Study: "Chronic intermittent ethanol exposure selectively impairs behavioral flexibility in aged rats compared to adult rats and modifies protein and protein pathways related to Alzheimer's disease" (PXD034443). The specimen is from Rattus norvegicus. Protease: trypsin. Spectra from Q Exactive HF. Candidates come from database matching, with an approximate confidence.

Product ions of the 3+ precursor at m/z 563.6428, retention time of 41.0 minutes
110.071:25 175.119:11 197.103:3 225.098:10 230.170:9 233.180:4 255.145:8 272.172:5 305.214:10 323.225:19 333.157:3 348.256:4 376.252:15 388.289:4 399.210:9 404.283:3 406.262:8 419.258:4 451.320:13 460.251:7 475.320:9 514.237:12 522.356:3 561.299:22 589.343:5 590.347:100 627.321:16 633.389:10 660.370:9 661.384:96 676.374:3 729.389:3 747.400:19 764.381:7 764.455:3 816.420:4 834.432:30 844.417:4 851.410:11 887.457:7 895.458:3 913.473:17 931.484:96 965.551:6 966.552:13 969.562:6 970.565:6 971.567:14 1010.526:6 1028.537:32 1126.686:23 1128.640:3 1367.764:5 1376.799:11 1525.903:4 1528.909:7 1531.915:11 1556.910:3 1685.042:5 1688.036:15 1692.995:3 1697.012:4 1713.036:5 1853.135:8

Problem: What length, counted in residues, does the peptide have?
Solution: Its length is 14 residues.

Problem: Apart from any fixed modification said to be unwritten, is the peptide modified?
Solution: Yes. What should be reported: a TMTpro tag on the N-terminus.

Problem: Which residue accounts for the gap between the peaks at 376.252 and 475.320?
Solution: The gap is 99.068, which matches valine (V), residue mass 99.068.

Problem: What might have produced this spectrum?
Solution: [TMTpro]-AVDAPPSSVTSTPR (prob. 99%)

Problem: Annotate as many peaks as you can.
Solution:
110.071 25 ?
175.119 11 y1
197.103 3 ?
225.098 10 ?
230.170 9 ?
233.180 4 ?
255.145 8 y2-NH3
272.172 5 y2
305.214 10 whole tag
323.225 19 ?
333.157 3 ?
348.256 4 a1
376.252 15 b1
388.289 4 ?
399.210 9 ?
404.283 3 ?
406.262 8 ?
419.258 4 ?
451.320 13 ?
460.251 7 y4
475.320 9 b2
514.237 12 ?
522.356 3 ?
561.299 22 y5
589.343 5 ?
590.347 100 b3
627.321 16 ?
633.389 10 a4
660.370 9 y6
661.384 96 b4
676.374 3 ?
729.389 3 y7-H2O
747.400 19 y7
764.381 7 ?
764.455 3 ?
816.420 4 y8-H2O
834.432 30 y8
844.417 4 ?
851.410 11 ?
887.457 7 ?
895.458 3 ?
913.473 17 y9-H2O
931.484 96 y9
965.551 6 ?
966.552 13 ?
969.562 6 ?
970.565 6 ?
971.567 14 ?
1010.526 6 y10-H2O
1028.537 32 y10
1126.686 23 ?
1128.640 3 ?
1367.764 5 ?
1376.799 11 ?
1525.903 4 ?
1528.909 7 ?
1531.915 11 ?
1556.910 3 ?
1685.042 5 ?
1688.036 15 ?
1692.995 3 ?
1697.012 4 ?
1713.036 5 ?
1853.135 8 ?

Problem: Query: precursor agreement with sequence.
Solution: The calculated m/z is 563.6428, so the error is 0.0 ppm.